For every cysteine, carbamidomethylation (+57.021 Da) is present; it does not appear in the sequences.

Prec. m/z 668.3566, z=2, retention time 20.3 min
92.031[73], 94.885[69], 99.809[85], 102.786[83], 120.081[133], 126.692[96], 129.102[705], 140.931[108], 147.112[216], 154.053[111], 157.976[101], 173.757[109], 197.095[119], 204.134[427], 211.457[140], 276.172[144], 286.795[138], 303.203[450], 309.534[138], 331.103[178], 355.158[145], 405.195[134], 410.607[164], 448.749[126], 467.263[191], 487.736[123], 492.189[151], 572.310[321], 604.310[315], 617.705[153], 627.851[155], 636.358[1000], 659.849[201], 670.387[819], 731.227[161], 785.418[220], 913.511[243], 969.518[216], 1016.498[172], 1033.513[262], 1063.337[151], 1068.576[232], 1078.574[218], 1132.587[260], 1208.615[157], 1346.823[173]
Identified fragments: 147.11 is y1 +K | 204.13 is y2 +G | 303.20 is y3 +V | 670.39 is y7 | 785.42 is y8 +D | 913.51 is y9 +K | 604.31 is y11(2+) +FM[Oxidation] | 276.17 is b2 +KF | 1033.51 is b9 | 1132.59 is b10 +V | 129.10 is y1-18 | 448.75 is y9-17(2+) | 572.31 is y11-64(2+) | 405.20 is b3-18 | 969.52 is b9-64 | 636.36 is precursor-64(2+) | 659.85 is precursor-17(2+) | 355.16 is DPAA internal | 467.26 is PAAQV internal | 120.08 is immonium F
Possible sequences:
- KFM[Oxidation]KDPAAQVGK (prob. 99%)
PTMs: oxidation on M3 | Elemental formula: C59H98N16O17S | Calculated monoisotopic mass: 1334.7017 Da | Precursor error: -2.3 ppm | Share of listed intensity explained: 65% | Bond coverage: 8 of 11 | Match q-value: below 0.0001

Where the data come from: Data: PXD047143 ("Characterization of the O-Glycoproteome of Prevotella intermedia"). Material from Prevotella intermedia ATCC 25611 = DSM 20706 was analysed. Experimental condition: strain: ATCC 25611. Cleaved with trypsin. Mass spectrometer used: Orbitrap Fusion Lumos.